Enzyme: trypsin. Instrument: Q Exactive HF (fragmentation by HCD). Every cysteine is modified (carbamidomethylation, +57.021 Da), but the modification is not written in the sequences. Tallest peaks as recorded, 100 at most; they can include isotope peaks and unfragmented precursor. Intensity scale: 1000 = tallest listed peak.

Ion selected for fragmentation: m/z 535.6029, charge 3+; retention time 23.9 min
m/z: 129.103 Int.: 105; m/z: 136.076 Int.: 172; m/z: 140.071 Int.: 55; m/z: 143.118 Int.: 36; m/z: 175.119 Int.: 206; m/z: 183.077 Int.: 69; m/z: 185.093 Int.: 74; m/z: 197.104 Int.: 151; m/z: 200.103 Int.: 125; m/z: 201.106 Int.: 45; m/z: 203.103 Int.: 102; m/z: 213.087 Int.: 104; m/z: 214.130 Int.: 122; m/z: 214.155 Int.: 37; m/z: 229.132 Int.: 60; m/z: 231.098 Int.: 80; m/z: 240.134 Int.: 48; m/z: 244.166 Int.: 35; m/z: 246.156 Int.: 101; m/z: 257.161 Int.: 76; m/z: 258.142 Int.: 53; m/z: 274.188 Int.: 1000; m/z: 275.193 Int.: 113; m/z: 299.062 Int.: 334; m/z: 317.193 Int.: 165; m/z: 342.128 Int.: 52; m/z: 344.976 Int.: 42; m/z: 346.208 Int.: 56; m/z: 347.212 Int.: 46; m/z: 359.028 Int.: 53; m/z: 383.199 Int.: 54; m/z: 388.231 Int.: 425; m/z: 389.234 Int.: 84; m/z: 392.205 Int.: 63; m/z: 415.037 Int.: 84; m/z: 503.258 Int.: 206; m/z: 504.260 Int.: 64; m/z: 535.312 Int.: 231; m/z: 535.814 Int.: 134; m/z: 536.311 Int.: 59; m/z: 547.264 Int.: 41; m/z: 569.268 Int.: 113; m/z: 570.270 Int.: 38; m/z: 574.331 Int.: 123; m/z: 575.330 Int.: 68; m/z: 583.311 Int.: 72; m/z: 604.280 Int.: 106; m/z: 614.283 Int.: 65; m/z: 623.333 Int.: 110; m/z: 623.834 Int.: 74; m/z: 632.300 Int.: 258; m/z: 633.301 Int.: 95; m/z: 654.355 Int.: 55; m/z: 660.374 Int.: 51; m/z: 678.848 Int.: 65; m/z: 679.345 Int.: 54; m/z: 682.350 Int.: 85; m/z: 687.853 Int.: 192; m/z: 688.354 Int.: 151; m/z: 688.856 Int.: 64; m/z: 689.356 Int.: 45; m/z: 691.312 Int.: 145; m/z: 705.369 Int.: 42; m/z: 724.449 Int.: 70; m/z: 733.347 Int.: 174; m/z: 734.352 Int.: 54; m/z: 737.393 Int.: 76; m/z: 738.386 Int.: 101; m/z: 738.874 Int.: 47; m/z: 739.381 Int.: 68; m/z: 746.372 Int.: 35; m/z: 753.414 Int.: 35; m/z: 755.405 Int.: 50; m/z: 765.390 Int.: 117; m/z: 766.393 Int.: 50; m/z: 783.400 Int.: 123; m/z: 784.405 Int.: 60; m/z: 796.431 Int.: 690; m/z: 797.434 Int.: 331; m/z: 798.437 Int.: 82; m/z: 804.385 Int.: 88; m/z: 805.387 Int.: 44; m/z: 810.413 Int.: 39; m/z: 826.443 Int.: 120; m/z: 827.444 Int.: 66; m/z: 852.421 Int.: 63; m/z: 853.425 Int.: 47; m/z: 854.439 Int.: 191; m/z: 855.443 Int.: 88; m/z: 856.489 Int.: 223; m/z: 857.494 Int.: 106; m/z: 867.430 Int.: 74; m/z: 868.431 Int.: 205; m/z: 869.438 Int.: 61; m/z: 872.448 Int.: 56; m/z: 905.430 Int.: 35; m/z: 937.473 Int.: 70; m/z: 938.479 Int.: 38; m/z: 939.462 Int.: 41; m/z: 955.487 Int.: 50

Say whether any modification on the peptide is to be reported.
No.

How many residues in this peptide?
A total of 15 residues.

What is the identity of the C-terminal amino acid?
R, arginine.

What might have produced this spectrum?
- ETEARLTATEDAAAR, secure

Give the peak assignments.
  388.231 y4
  632.300 y6
  503.258 y5
  175.119 y1
  687.853 y13++
  854.439 b8-H2O
  733.347 y7
  317.193 y3
  688.354 y13++ M+1
  783.400 b7-H2O
  569.268 b5-H2O
  623.333 y12++
  213.087 b2-H2O
  203.103 a2
  246.156 y2
  633.301 y6 M+1
  855.443 b8-H2O M+1
  804.385 y8
  682.350 b6-H2O
  389.234 y4 M+1
  231.098 b2
  623.834 y12++ M+1
  678.848 y13-H2O++
  688.856 y13++ M+2
  504.260 y5 M+1
  392.205 b7-H2O++
  229.132 y2-NH3
  784.405 b7-H2O M+1
  872.448 b8
  679.345 y13-H2O++ M+1
  734.352 y7 M+1
  342.128 b3-H2O
  955.487 b9-H2O
  689.356 y13++ M+3
  805.387 y8 M+1
  570.270 b5-H2O M+1
  905.430 y9